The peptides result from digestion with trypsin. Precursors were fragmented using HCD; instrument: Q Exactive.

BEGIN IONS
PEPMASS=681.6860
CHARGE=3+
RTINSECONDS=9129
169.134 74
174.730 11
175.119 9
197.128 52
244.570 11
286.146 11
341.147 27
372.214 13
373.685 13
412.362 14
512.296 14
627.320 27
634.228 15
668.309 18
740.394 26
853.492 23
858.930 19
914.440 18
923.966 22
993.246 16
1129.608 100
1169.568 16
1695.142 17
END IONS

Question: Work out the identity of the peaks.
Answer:
169.134	a2
175.119	y1
197.128	b2
341.147	internal PDQ
512.296	y4
627.320	y5
668.309	b6
853.492	y7
914.440	b8
923.966	y15++
1129.608	y9

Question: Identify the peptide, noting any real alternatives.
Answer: PVMPDQFVFELLDSLHR (0.99)